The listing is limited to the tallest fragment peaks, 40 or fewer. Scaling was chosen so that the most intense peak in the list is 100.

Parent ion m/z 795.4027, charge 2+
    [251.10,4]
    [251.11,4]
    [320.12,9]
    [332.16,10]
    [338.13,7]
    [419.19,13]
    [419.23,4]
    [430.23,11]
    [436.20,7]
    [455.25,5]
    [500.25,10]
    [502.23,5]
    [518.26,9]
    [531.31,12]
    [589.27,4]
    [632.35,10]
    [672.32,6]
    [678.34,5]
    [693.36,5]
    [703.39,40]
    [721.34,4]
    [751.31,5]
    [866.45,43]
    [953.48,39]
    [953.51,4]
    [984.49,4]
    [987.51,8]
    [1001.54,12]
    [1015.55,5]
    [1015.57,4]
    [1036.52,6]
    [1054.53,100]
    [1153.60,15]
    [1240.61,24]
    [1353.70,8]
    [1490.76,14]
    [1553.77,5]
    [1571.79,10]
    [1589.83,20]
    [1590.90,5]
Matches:
- VSYSVTSYATGWIR: very strong, 99%
PTMs: none | Molecular formula: C73H108N18O22 | Precursor error: +1.4 ppm | Backbone bonds with an ion: 8 of 13 | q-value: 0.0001 | Neutral mass: 1588.791 Da | Order not shown by the fragments: V1-Y3, G11-R14
What each peak is:
y9	1054.53
y7	866.45
y6	703.39
y8	953.48
y11	1240.61
y10	1153.60
b4-H2O	419.19
y4	531.31
b3-H2O	332.16
y5	632.35
int SYS-H2O	320.12
b5-H2O	518.26
int SYS	338.13
y9-H2O	1036.52
int SY	251.10

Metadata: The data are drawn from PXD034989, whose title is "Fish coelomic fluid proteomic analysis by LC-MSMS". Proteins were digested with trypsin. The instrument used was timsTOF Pro.